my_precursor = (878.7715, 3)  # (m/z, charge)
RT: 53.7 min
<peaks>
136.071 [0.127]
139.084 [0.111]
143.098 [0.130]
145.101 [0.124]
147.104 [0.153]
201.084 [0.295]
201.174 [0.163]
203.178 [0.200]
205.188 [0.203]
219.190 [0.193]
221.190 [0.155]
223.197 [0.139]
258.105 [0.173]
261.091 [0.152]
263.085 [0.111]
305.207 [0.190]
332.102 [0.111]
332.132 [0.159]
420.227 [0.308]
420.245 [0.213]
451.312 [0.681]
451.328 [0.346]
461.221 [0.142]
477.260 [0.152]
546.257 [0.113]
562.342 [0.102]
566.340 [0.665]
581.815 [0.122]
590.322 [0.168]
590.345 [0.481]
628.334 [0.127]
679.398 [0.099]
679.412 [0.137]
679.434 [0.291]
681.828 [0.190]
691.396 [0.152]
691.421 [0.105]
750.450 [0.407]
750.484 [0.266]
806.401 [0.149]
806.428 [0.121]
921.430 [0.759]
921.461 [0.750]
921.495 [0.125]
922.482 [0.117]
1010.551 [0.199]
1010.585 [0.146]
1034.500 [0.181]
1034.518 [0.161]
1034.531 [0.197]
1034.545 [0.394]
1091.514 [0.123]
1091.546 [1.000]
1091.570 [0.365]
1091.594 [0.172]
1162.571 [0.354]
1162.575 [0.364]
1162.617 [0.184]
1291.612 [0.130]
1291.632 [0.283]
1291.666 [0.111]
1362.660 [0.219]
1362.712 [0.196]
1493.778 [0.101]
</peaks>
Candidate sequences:
1. [+304.2054]-DGLTDDLGAEAMMMEALDK[+304.2054] (99%)
Chemical formula: C96[13C]14H184N26[15N]2O39S3 | Calculated mass: 2633.2848 Da | Cleavages seen: 15 of 18 | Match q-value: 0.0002 | Measured neutral mass: 2633.293 Da
Ion assignments:
<peaks>
136.071 [0.127] <none>
139.084 [0.111] <none>
143.098 [0.130] <none>
145.101 [0.124] <none>
147.104 [0.153] <none>
201.084 [0.295] <none>
201.174 [0.163] <none>
203.178 [0.200] <none>
205.188 [0.203] <none>
219.190 [0.193] <none>
221.190 [0.155] <none>
223.197 [0.139] <none>
258.105 [0.173] <none>
261.091 [0.152] <none>
263.085 [0.111] <none>
305.207 [0.190] <none>
332.102 [0.111] <none>
332.132 [0.159] <none>
420.227 [0.308] <none>
420.245 [0.213] <b(1)>
451.312 [0.681] <y(1)>
451.328 [0.346] <none>
461.221 [0.142] <none>
477.260 [0.152] <b(2)>
546.257 [0.113] <none>
562.342 [0.102] <a(3)>
566.340 [0.665] <y(2)>
581.815 [0.122] <none>
590.322 [0.168] <none>
590.345 [0.481] <b(3)>
628.334 [0.127] <none>
679.398 [0.099] <none>
679.412 [0.137] <none>
679.434 [0.291] <y(3)>
681.828 [0.190] <none>
691.396 [0.152] <b(4)>
691.421 [0.105] <none>
750.450 [0.407] <none>
750.484 [0.266] <none>
806.401 [0.149] <none>
806.428 [0.121] <b(5)>
921.430 [0.759] <none>
921.461 [0.750] <b(6)>
921.495 [0.125] <none>
922.482 [0.117] <none>
1010.551 [0.199] <y(6)>
1010.585 [0.146] <none>
1034.500 [0.181] <none>
1034.518 [0.161] <none>
1034.531 [0.197] <b(7)>
1034.545 [0.394] <none>
1091.514 [0.123] <none>
1091.546 [1.000] <b(8)>
1091.570 [0.365] <none>
1091.594 [0.172] <none>
1162.571 [0.354] <none>
1162.575 [0.364] <b(9)>
1162.617 [0.184] <none>
1291.612 [0.130] <none>
1291.632 [0.283] <b(10)>
1291.666 [0.111] <none>
1362.660 [0.219] <b(11)>
1362.712 [0.196] <none>
1493.778 [0.101] <none>
</peaks>

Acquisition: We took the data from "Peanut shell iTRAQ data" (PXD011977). Sample from Arachis hypogaea. Sample details: run type: fraction series; material: shell; extract: high-pH reversed-phase peptide fraction; itraq channels: mixed treatment conditions. Digestion of the proteins employed trypsin. MS instrument: TripleTOF 5600.